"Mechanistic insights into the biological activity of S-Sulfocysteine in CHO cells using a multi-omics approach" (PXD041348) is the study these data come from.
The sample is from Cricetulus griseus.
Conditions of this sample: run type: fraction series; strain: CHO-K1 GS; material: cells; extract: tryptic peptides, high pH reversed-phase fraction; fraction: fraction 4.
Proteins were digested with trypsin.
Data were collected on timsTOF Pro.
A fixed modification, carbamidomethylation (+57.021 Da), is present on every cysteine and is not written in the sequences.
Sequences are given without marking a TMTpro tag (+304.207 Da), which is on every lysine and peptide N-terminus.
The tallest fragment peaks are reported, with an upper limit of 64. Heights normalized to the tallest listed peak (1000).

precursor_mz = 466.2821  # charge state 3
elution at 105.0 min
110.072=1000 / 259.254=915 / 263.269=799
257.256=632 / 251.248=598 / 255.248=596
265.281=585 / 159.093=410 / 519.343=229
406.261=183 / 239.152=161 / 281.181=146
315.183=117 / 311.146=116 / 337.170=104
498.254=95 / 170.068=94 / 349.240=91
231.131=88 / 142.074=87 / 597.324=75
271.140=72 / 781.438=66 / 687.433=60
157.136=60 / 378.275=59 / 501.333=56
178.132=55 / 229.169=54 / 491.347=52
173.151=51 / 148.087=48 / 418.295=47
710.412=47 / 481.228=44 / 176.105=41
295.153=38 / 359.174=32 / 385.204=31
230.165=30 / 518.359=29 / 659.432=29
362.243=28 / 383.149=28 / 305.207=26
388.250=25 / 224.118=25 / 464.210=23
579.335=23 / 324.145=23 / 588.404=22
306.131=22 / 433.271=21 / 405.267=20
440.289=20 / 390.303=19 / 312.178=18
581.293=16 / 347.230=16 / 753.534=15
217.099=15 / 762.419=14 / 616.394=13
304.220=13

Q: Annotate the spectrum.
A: y2+ at 312.178, y3+ at 498.254, y4+ at 597.324, y5+ at 710.412, y6+ at 781.438, b1+ at 406.261, b2+ at 519.343, b3+ at 616.394, b4+ at 687.433, y2-NH3+ at 295.153, y3-NH3+ at 481.228, b2-H2O+ at 501.333, a2+ at 491.347, a3+ at 588.404, immonium H at 110.072, immonium W at 159.093

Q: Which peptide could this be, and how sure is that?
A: TLPALVWHR (0.99)

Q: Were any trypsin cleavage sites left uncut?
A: There are none.

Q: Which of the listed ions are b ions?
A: b1, b2, b3 and b4.